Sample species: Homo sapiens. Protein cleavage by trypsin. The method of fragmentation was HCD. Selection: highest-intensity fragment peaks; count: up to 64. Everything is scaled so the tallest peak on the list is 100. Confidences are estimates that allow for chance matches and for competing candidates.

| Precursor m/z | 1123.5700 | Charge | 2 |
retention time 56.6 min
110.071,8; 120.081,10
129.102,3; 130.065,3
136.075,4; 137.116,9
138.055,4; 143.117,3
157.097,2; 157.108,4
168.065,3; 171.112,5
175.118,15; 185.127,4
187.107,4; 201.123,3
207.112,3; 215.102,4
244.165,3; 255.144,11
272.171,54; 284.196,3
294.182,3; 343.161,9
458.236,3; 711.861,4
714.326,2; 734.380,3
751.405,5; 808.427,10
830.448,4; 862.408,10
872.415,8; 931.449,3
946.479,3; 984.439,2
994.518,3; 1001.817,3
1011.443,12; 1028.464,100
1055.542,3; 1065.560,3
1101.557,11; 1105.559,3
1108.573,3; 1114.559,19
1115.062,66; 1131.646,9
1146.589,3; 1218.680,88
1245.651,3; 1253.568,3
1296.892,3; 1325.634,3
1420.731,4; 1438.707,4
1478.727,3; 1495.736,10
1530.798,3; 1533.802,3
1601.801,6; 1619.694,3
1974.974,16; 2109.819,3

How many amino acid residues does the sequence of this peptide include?
20 amino acid residues.

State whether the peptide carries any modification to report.
No modifications to list.

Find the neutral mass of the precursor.
Multiplying (m/z − 1.00728) by 2 gives a neutral mass of 2245.125 Da.

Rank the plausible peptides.
RETYYLSDSPLLGPPVGEPR (99%)

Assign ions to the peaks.
129.102 int(VG-CO)
136.075 imm Y
143.117 int(LG-CO)
157.097 int(VG)
157.108 y1-H2O+
171.112 int(LG)
175.118 y1+
201.123 int(LS)
255.144 y2-NH3+
272.171 y2+
284.196 int(LLG)
294.182 int(PPV)
458.236 y4+
734.380 y7-NH3+
751.405 y7+
808.427 y8+
1011.443 b8-NH3+
1028.464 b8+
1114.559 precursor-H2O++
1115.062 precursor-NH3++
1131.646 y11+
1218.680 y12+
1325.634 b11+
1420.731 y14+
1438.707 b12+
1495.736 b13+
1974.974 b18+

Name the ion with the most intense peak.
For m/z 1028.464, the assignment is b8+: the first 8 residues (RETYYLSD), charge 1+.